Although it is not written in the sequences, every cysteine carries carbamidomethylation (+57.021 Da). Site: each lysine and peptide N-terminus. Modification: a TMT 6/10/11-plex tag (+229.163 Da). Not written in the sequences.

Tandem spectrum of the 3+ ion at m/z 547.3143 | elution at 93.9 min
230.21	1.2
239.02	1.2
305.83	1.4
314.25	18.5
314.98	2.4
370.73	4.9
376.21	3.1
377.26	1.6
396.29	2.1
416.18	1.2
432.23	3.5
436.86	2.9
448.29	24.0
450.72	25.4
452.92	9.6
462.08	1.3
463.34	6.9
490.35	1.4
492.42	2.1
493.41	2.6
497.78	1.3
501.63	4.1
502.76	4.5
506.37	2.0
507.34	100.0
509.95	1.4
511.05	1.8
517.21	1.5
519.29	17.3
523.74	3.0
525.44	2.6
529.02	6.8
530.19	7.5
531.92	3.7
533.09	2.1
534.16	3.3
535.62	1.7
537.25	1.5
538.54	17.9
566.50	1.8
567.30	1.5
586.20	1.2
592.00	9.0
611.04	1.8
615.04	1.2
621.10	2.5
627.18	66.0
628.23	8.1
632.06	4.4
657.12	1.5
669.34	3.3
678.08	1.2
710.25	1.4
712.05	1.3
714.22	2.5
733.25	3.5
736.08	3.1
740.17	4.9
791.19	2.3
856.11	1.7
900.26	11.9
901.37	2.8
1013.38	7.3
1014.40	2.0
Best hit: GLWAGWIPNIQR (secure)
Modifications: only the fixed ones
Monoisotopic mass: 1638.9197 Da
Error: +0.8 ppm
Protein: Mitochondrial uncoupling protein 4 (Slc25a27, Q9D6D0)
Location: 187-198
Measured neutral mass: 1638.921 Da
Order taken from the database: G1-G5, N9-Q11
Assigned peaks:
314.25	y5²⁺
370.73	y6²⁺
450.72	b6²⁺
507.34	b7²⁺
519.29	y9-NH3²⁺
530.19	y4
627.18	y5
628.23	y5 M+1
714.22	b5
733.25	b11²⁺
740.17	y6
900.26	b6
901.37	b6 M+1
1013.38	b7
1014.40	b7 M+1

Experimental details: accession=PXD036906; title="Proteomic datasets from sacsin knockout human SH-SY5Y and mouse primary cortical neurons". Sampled organism(s): Mus musculus. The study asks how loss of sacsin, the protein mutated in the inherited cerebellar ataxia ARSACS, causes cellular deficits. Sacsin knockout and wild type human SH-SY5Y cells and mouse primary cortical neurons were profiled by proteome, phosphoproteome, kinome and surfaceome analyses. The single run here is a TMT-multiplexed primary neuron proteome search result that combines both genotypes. The digest was prepared with trypsin. Peptides were fragmented with CID. Low-resolution MS/MS; allow 0.5 m/z on fragment masses.